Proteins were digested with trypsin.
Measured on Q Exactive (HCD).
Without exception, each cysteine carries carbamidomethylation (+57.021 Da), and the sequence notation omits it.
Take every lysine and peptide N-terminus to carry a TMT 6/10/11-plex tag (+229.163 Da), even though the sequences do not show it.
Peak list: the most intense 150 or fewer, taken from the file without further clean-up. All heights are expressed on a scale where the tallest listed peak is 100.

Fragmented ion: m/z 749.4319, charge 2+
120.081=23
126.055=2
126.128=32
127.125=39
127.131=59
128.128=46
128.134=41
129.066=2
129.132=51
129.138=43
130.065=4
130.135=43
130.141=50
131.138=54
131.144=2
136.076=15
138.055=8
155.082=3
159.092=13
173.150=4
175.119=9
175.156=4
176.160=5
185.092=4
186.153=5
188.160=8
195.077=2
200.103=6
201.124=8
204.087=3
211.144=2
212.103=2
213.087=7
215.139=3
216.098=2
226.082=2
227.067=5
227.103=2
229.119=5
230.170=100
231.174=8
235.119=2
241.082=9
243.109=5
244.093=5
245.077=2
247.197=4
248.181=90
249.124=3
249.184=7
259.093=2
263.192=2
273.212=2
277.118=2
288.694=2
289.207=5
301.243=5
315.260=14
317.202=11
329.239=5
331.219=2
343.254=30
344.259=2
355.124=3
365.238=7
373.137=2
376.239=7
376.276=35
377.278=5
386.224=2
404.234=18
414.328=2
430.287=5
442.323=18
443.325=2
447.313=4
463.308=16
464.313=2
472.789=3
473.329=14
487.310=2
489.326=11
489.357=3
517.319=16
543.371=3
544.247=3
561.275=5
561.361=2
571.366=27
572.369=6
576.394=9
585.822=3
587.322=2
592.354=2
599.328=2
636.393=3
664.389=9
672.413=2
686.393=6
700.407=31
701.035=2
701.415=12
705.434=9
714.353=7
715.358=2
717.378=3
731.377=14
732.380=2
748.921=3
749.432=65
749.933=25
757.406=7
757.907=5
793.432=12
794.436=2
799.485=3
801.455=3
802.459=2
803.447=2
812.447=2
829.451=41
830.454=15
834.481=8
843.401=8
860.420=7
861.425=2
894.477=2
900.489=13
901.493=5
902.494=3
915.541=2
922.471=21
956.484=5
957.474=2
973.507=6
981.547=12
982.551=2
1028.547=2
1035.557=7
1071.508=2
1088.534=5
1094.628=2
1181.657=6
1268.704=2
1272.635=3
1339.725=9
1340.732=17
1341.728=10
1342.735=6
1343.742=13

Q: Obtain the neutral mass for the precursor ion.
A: With 1.00728 as the proton mass, (m/z − 1.00728) × 2 = 1496.849 Da.

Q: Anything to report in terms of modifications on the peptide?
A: No modification to report.

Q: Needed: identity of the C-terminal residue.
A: Lysine, symbol K.

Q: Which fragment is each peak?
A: 376.276 = y1 +K | 463.308 = y2 +S | 576.394 = y3 +I | 705.434 = y4 +E | 834.481 = y5 +E | 981.547 = y6 +F | 1094.628 = y7 +I | 1181.657 = y8 +S | 317.202 = b1 +S | 404.234 = b2 +S | 517.319 = b3 +I | 664.389 = b4 +F | 793.432 = b5 +E | 922.471 = b6 +E | 1035.557 = b7 +I | 386.224 = b2-H2O | 289.207 = a1 | 376.239 = a2 | 489.326 = a3 | 636.393 = a4 | 894.477 = a6 | 749.432 = precursor++ | 120.081 = imm. F | 230.170 = intact tag | 126.128 = reporter ion | 127.125 = reporter ion | 127.131 = reporter ion | 128.128 = reporter ion | 128.134 = reporter ion | 129.132 = reporter ion | 129.138 = reporter ion | 130.135 = reporter ion | 130.141 = reporter ion | 131.138 = reporter ion | 131.144 = reporter ion | 231.174 = intact tag M+1 | 377.278 = y1 M+1 | 464.313 = y2 M+1 | 749.933 = precursor++ M+1 | 794.436 = b5 M+1 | 982.551 = y6 M+1

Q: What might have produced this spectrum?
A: SSIFEEISK
Certainty: almost certain
Other contenders: -

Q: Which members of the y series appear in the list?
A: y1, y2, y3, y4, y5, y6, y7 and y8.

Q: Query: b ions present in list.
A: b1, b2, b3, b4, b5, b6 and b7.

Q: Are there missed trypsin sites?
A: None.